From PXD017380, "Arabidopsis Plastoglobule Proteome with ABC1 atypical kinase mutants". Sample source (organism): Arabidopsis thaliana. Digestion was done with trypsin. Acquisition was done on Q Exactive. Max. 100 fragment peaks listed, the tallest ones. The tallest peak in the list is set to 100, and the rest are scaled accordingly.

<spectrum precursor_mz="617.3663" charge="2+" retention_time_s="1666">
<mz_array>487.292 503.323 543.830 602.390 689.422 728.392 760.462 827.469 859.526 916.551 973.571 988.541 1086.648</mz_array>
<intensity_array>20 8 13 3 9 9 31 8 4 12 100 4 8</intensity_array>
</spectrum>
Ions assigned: 973.571 y10 | 760.462 y7 | 487.292 y10 2+ | 543.830 y11 2+ | 916.551 y9 | 689.422 y6 | 503.323 y4 | 1086.648 y11 | 859.526 y8 | 988.541 b10 | 602.390 y5
First choice: FLGGVASVKEVK
Certainty: near certain, 99%
Elemental formula: C57H96N14O16; Calculated mass: 1232.7129 Da; Precursor mass error: +4.2 ppm; Share of listed intensity explained: 92%; Bond coverage: 9 of 11; Order not shown by the fragments: K9-E10, V11-K12